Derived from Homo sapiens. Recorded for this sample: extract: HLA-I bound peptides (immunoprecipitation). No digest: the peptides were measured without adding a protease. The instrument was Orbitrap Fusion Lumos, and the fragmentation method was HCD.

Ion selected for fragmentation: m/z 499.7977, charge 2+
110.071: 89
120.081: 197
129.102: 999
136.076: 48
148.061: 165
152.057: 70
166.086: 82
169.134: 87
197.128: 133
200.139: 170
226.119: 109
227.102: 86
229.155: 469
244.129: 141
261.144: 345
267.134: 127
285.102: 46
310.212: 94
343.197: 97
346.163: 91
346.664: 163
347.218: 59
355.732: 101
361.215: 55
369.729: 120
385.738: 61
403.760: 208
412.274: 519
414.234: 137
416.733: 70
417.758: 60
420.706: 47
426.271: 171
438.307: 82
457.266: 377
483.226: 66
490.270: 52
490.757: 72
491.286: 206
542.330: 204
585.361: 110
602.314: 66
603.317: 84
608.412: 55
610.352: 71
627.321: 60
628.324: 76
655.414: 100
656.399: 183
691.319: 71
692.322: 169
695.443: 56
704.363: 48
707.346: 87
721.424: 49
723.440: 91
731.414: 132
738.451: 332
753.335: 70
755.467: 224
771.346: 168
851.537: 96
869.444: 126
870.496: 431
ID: KDVAKPVIE (prob. 0.99)
PTMs: none; Chemical formula: C45H79N11O14; Mass error: +0.1 ppm; Share of listed intensity explained: 41%; Bond coverage: 7 of 8; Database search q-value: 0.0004; Organism: Homo sapiens; Measured neutral mass: 997.581 Da
Peak annotations:
ion	m/z
y1	148.061
b2-18	226.119
b2-17	227.102
b2	244.129
y2	261.144
int. PVI	310.212
b3	343.197
b7-17^2+	361.215
b7^2+	369.729
b4	414.234
b8-17^2+	417.758
b8^2+	426.271
int. KPVI	438.307
y4	457.266
precursor-17^2+	491.286
b5	542.330
y5	585.361
y6	656.399
b7-17	721.424
b7	738.451
y7	755.467
b8	851.537
y8	870.496